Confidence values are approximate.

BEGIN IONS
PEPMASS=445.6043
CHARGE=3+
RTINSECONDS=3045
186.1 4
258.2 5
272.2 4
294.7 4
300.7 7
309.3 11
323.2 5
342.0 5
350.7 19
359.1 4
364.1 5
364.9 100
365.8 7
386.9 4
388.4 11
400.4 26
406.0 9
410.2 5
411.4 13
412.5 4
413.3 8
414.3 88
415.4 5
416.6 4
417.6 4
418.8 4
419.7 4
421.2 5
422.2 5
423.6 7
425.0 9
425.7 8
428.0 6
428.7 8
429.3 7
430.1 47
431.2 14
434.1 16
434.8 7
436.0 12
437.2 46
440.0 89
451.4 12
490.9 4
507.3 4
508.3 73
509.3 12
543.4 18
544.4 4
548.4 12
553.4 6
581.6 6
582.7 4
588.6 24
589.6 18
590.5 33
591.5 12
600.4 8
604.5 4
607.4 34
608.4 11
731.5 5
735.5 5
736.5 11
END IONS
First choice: [TMTpro]-THGQVGK[TMTpro] [98%]
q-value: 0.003
From protein: BCL11 transcription factor A (BCL11A, Q9H165)
Position in protein: 791-797
Precursor neutral mass: 1333.791 Da
Order not fixed by the main ion series: T1-H2
Peak labels: y1+ 451.4, y2+ 508.3, y3+ 607.4, y4+ 735.5, b2+ 543.4, b3+ 600.4, b4++ 364.9, b5++ 414.3, precursor-H2O+++ 440.0, y2+ 13C 509.3, b2+ 13C 544.4, y3+ 13C 608.4

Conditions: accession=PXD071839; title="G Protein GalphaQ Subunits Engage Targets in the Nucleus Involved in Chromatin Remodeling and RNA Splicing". organism=Homo sapiens. Sample details: strain: HEK293A; material: cells; extract: streptavidin pulldown of biotinylated proteins; multiplexed conditions: Galphaq(Q209L)-TurboID, Galphaq(wild type)-TurboID, TurboID-CaaX control. The peptides come from proteins digested with trypsin. Acquired on Orbitrap Fusion with CID. Fragments were measured at unit resolution, so match them within 0.5 m/z.